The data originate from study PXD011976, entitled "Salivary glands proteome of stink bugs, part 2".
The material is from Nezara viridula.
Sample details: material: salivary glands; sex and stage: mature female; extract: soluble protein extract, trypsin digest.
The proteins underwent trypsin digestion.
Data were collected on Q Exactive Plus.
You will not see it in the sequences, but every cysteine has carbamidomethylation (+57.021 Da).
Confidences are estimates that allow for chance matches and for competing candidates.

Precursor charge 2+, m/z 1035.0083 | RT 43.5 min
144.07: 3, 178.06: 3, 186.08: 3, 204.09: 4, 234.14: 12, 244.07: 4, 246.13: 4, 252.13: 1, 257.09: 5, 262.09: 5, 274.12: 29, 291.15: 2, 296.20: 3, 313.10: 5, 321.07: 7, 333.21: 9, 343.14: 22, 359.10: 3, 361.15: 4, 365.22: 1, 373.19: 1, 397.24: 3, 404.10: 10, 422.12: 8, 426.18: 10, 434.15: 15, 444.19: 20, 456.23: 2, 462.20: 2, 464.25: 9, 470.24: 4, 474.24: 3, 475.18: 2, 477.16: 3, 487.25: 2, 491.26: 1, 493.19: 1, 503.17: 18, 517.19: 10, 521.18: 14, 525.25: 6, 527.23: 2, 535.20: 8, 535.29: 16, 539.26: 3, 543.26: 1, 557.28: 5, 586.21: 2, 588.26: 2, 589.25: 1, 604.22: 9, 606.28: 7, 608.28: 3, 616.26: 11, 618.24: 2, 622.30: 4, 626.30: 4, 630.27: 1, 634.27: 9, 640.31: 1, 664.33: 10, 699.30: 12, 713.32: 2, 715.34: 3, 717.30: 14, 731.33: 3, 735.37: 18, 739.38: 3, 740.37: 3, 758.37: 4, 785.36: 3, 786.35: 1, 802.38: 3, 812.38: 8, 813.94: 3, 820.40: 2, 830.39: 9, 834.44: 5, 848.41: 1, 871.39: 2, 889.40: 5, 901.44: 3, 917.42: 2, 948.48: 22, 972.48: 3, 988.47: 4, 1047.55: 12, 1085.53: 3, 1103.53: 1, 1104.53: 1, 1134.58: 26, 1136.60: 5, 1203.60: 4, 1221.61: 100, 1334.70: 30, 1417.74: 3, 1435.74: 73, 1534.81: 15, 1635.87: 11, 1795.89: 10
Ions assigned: 1221.61 = y12 | 1435.74 = y14 | 1334.70 = y13 | 274.12 = b2 | 1134.58 = y11 | 948.48 = y9 | 343.14 = int. CTV-18 | 735.37 = y7 | 535.29 = y5 | 1534.81 = y15 | 434.15 = b3 | 717.30 = b6-18 | 521.18 = int. CCTV | 1047.55 = y10 | 234.14 = y2 | 1635.87 = y16 | 616.26 = b5-18 | 517.19 = b4-18 | 1795.89 = y17 | 664.33 = y6 | 404.10 = int. CCT-18 | 333.21 = y3 | 830.39 = b7-18 | 464.25 = y4 | 634.27 = b5 | 535.20 = b4 | 422.12 = int. CCT | 321.07 = int. CC | 606.28 = a5 | 834.44 = y8 | 262.09 = int. CT | 246.13 = a2 | 1203.60 = y12-18 | 361.15 = int. CTV | 244.07 = int. CT-18 | 1417.74 = y14-18 | 462.20 = int. CTVT | 917.42 = b8-18 | 1104.53 = b10-18 M+1 | 848.41 = b7 | 1103.53 = b10-18
Proposed peptide: ICCTVTISSVNVAEAMVSK
Confidence in the match: 0.99
Modifications: only the fixed ones; Calculated monoisotopic mass: 2068.0003 Da; Precursor error: +0.9 ppm; Bond coverage: 16 of 18; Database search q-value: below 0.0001; Taxon: Nezara viridula; Residues the ladder does not order: I1-C2, S18-K19